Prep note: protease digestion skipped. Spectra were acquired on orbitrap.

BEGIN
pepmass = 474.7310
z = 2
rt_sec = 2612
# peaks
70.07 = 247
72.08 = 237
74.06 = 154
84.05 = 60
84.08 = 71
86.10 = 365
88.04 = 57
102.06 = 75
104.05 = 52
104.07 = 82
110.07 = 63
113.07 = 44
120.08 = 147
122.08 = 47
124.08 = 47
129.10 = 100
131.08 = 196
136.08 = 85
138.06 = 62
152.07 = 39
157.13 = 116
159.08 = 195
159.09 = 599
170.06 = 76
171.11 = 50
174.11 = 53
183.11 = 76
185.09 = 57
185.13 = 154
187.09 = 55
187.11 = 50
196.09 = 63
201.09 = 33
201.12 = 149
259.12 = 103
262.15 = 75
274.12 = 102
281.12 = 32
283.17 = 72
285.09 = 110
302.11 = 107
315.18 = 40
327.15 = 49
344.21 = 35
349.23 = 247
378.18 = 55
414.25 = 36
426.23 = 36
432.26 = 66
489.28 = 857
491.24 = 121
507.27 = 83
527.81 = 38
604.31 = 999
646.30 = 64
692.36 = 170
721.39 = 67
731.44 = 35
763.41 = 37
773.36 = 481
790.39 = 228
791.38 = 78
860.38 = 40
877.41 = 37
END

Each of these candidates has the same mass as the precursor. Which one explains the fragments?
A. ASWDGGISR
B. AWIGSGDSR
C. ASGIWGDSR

A
Count of matched b and y ions: 7 for A, 2 for B and 4 for C.

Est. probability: 99%
Peak identities:
86.10  imm(L/I)
88.04  imm(D)
131.08  a2
159.08  b2
159.09  imm(W)
171.11  int. GI
183.11  int. IS-H2O
201.12  int. IS
262.15  y2
274.12  int. SW
302.11  int. WD
327.15  b3-H2O
414.25  y4-H2O
432.26  y4
489.28  y5
604.31  y6
773.36  y7-NH3
790.39  y7
860.38  y8-NH3
877.41  y8